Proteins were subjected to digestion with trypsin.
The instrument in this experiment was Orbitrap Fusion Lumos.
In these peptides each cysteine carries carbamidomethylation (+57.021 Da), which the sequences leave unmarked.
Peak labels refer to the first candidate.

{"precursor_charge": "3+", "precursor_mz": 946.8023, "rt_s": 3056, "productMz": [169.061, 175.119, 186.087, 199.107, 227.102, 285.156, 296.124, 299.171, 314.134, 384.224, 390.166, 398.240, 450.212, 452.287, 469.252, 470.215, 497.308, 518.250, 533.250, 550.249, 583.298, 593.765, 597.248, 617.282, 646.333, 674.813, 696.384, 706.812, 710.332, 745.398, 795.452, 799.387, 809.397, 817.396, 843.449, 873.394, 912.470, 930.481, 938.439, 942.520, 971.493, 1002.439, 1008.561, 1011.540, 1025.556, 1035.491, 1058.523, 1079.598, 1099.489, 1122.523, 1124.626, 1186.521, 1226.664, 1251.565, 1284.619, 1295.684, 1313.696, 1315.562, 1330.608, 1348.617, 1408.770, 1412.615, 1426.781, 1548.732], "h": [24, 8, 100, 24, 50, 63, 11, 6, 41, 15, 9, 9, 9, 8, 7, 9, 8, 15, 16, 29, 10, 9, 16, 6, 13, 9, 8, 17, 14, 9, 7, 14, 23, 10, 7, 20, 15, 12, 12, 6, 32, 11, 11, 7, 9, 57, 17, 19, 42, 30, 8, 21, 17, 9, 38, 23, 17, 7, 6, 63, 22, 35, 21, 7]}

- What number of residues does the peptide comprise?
  Length: 24 residues.

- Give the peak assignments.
  186.087 [b2+] | 285.156 [b3+] | 1348.617 [y11-CH4SO+] | 1035.491 [y8-CH4SO+] | 227.102 [internal PE] | 1099.489 [y8+] | 314.134 [internal PES] | 1412.615 [y11+] | 1122.523 [y9-CH4SO+] | 550.249 [y8++] | 169.061 [b2-NH3+] | 199.107 [internal PE-CO] | 809.397 [y6-CH4SO+] | 1295.684 [b12-H2O+] | 1408.770 [b13-H2O+] | 1186.521 [y9+] | 1426.781 [b13+] | 873.394 [y6+] | 1079.598 [b10+] | 1226.664 [b11+] | 706.812 [y11++] | 1313.696 [b12+] | 597.248 [y4+] | 533.250 [y4-CH4SO+] | 384.224 [b4+] | 518.250 [y8-CH4SO++] | 710.332 [y5+] | 646.333 [y5-CH4SO+] | 938.439 [y7-CH4SO+] | 296.124 [internal PES-H2O] | 1008.561 [b9+] | 1002.439 [y7+] | 1251.565 [y10-CH4SO+] | 450.212 [y3+] | 390.166 [internal PEY] | 593.765 [y9++] | 674.813 [y11-CH4SO++] | 470.215 [internal NFHA] | 497.308 [b5+] | 175.119 [y1+] | 1548.732 [y13-CH4SO+] | 1315.562 [y10+]

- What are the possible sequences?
  GQVVLLNFHAFSLPESPEYIM[Oxidation]QM[Oxidation]R
Reliability: 99%

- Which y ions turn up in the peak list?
  y1, y3, y4, y5, y6, y7, y8, y9, y10 and y11.

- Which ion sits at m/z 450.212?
  That's y3+ at m/z 450.212, in other words the last 3 residues (QMR), charge 1+.

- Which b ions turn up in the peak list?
  b2, b3, b4, b5, b9, b10, b11, b12 and b13.